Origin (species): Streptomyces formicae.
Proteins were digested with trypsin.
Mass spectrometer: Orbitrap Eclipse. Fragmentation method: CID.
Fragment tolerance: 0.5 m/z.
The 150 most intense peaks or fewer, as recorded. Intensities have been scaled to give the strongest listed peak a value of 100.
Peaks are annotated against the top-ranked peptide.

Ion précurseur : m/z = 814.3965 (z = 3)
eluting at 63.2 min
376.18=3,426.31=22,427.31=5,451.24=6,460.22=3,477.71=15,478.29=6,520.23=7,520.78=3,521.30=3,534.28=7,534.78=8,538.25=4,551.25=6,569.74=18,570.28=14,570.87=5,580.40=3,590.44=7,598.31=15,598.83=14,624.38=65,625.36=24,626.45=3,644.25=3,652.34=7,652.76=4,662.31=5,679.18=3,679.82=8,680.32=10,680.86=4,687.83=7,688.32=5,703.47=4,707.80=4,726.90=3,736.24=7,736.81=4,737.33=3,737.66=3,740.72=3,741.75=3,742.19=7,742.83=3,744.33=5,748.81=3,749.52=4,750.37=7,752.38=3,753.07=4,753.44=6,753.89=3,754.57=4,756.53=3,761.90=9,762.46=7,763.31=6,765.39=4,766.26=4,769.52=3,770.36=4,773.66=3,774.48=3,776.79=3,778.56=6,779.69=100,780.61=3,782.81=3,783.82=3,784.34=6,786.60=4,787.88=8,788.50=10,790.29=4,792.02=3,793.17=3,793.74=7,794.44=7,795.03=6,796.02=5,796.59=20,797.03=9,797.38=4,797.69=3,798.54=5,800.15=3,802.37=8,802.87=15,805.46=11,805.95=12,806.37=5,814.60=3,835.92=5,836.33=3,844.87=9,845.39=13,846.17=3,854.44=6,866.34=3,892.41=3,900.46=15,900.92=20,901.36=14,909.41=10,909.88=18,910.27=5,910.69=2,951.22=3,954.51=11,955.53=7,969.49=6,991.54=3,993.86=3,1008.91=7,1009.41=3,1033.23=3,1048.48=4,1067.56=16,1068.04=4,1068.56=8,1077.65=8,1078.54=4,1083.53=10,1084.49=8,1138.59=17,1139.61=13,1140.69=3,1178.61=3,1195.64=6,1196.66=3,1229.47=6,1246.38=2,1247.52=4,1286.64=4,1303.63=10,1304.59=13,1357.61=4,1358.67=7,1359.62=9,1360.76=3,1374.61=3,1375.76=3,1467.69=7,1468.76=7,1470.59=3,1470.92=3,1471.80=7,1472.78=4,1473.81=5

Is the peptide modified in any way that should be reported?
Yes, it is modified: a TMTpro tag on the N-terminus, carbamidomethylation on C4 and oxidation on M6.

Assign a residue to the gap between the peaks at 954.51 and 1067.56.
Between the peaks lies a gap of 113.05, matching leucine or isoleucine (L/I), for which the residue mass is 113.08.

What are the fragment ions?
624.38 y6, 625.36 y6 isotope, 426.31 y4, 909.88 b14 2+, 1138.59 b8, 1067.56 b7, 900.46 b14-H2O 2+, 598.31 b9 2+, 1139.61 b8 isotope, 845.39 b13 2+, 954.51 b6, 680.32 b10 2+, 1083.53 y10, 1303.63 y12, 1084.49 y10 isotope, 1358.67 b10, 590.44 b3, 750.37 b4, 955.53 b6 isotope, 969.49 y9, 753.44 y7, 1195.64 b9, 854.44 y8, 427.31 y4 isotope, 1375.76 y13 isotope, 1374.61 y13, 1196.66 b9 isotope

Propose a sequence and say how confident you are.
(tmtpro)-ATIC(cam)GM(ox)IAGYNDTEPTPGPR (high)

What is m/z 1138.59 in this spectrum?
The peak at m/z 1138.59 comes from b8, that is, the first 8 residues (ATICGMIA), charge 1+.

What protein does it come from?
Oxidoreductase YncB (KY5_2485c, A0A291Q7N2), residues 250 to 269.